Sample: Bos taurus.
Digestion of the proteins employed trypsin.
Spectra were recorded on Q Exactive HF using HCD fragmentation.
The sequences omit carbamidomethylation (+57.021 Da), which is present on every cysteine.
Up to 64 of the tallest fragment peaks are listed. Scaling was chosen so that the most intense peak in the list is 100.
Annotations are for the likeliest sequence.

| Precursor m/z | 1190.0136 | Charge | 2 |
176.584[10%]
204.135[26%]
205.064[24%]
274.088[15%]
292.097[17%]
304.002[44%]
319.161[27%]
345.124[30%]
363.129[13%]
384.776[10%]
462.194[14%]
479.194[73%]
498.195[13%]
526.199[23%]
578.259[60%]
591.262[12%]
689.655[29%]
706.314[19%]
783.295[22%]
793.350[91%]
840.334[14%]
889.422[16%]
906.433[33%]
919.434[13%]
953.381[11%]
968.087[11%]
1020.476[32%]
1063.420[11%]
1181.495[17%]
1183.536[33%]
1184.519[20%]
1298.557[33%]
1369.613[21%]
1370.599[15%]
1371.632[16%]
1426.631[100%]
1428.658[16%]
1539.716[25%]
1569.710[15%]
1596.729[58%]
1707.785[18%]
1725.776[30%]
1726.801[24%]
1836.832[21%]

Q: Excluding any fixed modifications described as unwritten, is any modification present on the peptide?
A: Yes; oxidation on M1.

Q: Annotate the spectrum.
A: y2 +GK = 204.14; y3 +D = 319.16; y4 +C = 479.19; y5 +V = 578.26; y6 +Q = 706.31; y7 +S = 793.35; y8 +L = 906.43; y9 +N = 1020.48; y10 +Y = 1183.54; y11 +D = 1298.56; y12 +A = 1369.61; y13 +G = 1426.63; y14 +L = 1539.72; y15 +G = 1596.73; y16 +E = 1725.78; b2 +M[Oxidation]G = 205.06; b3 +S = 292.10; b4 +A = 363.13; b5 +Y = 526.20; b7 +QE = 783.30; b8 +G = 840.33; y8-NH3 = 889.42; y16-H2O = 1707.79; y17-NH3 = 1836.83; b3-H2O = 274.09; b4-H2O = 345.12; b5-CH4SO = 462.19; parent-NH3++ = 1181.50

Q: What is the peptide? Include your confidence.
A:
  M[Oxidation]GSAYQEGLGADYNLSQVCDGK | very strong, 99%

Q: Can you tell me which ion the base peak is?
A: Peak m/z 1426.631 -> y13: the last 13 residues (GADYNLSQVCDGK), charge 1+.